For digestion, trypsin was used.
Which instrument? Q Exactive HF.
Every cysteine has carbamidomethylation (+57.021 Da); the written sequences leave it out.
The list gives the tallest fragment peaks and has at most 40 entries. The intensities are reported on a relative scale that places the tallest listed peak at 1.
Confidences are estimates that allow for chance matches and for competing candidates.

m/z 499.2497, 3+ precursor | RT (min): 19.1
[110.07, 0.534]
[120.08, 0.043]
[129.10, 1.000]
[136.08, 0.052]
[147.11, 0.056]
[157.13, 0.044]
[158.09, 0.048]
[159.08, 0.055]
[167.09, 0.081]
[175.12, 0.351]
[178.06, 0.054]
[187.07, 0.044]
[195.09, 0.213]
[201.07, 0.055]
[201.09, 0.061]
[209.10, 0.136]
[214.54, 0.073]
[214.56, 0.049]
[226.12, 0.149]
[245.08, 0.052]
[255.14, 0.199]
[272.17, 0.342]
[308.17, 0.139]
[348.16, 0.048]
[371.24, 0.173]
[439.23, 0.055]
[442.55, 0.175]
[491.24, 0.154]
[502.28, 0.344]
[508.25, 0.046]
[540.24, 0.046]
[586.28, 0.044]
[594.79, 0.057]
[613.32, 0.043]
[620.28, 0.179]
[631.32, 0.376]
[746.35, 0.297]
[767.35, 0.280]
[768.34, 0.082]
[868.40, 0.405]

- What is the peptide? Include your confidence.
  LGHAENKDEMVPR
ID confidence: almost certain
Alternative assignments: none found

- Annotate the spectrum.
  {"H immonium": 110.07, "y1-17": 158.09, "internal-GH-28": 167.09, "y1": 175.12, "internal-GH": 195.09, "internal-AE": 201.09, "internal-HA": 209.10, "internal-DE": 245.08, "y2-17": 255.14, "y2": 272.17, "b3": 308.17, "y3": 371.24, "y11(3+)": 442.55, "y4": 502.28, "b5": 508.25, "y10-17(2+)": 586.28, "y10(2+)": 594.79, "y5-18": 613.32, "y5": 631.32, "y6": 746.35}